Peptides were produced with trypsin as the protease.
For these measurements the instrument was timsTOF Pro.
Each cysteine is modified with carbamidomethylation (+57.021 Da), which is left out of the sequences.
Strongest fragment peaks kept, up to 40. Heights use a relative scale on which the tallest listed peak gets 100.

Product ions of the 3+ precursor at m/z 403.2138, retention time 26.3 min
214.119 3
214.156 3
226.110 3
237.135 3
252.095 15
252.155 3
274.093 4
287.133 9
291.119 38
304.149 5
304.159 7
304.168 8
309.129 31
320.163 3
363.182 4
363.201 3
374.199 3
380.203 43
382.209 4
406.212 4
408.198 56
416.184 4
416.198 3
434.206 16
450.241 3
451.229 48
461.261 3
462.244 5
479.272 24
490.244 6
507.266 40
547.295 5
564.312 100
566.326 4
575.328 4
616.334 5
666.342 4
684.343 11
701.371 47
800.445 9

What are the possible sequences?
HGNVVHLFER, probability 99%

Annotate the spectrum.
214.119 (internal-NV), 237.135 (internal-VH), 287.133 (y2-NH3), 291.119 (b3-H2O), 304.159 (y2), 309.129 (b3), 380.203 (a4), 408.198 (b4), 434.206 (y3-NH3), 450.241 (internal-NVVH), 451.229 (y3), 479.272 (a5), 490.244 (b5-NH3), 507.266 (b5), 564.312 (y4), 684.343 (y5-NH3), 701.371 (y5), 800.445 (y6)

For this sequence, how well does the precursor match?
The mass error is -5.1 ppm, as the calculated m/z is 403.2159.